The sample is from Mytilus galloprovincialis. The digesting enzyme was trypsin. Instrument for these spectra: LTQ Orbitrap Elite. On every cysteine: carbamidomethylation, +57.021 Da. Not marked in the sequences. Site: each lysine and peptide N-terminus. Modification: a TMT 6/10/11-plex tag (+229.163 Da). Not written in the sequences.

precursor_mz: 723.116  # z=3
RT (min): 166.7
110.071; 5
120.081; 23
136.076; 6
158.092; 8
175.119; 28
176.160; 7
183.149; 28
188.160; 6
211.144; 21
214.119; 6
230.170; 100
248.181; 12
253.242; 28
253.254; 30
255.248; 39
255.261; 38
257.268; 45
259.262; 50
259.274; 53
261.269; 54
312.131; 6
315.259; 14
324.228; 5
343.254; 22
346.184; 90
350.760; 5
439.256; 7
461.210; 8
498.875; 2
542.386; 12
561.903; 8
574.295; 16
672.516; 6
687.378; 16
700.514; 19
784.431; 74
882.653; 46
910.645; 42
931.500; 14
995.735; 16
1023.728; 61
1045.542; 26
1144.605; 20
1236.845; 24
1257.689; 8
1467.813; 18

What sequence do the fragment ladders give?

Converting the precursor at m/z 723.116 (3+) to neutral mass gives 2166.326 Da.

Series: y; read from: C-terminus; start: water plus a proton (19.018):
y1 175.119: +156.101 = R
y3 346.184: +171.065 = tentatively G + N, order unknown
y4 461.210: +115.026 = D
y5 574.295: +113.085 = L/I
y6 687.378: +113.083 = L/I
y7 784.431: +97.053 = P
y8 931.500: +147.069 = F
y9 1045.542: +114.042 = N
y10 1144.605: +99.063 = V
y11 1257.689: +113.084 = L/I
The gap from the last y ion to the whole peptide (MH+) is 909.64, which corresponds to a stretch of undetermined residues

b series, N-terminal end first, starting from the mass of a proton (1.007):
b1 343.254: +342.247 = L/I with the terminal +229.16
b2 700.514: +357.260 = K(+229.16)
b4 910.645: +210.131 = tentatively L/I + P, order unknown
b5 1023.728: +113.083 = L/I
b7 1236.845: +213.117 = tentatively G + R, or N + V, order unknown

From these steps alone: LK(210.131 Da)LVNFPLLD(171.065 Da)R. Read L as L or I.

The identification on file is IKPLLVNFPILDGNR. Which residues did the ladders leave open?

Gap 210.131 -> PL (210.137)
Gap 171.065 -> GN (171.064)
The whole peptide comes to 2166.329 Da, against 2166.326 measured.

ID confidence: 0.99
Assigned peaks: tag ion at 230.170, y3 at 346.184, y7 at 784.431, b5 at 1023.728, a4 at 882.653, b4 at 910.645, y1 at 175.119, internal-PL-CO at 183.149, y9 at 1045.542, b7 at 1236.845, imm F at 120.081, b1 at 343.254, internal-PL at 211.144, y10 at 1144.605, b2 at 700.514, y6 at 687.378, y5 at 574.295, a5 at 995.735, y8 at 931.500, a1 at 315.259, y4 at 461.210, b6 2+ at 561.903, y1-NH3 at 158.092, y11 at 1257.689, internal-PILD at 439.256, internal-VN at 214.119, a2 at 672.516, internal-PLL at 324.228, b2 2+ at 350.760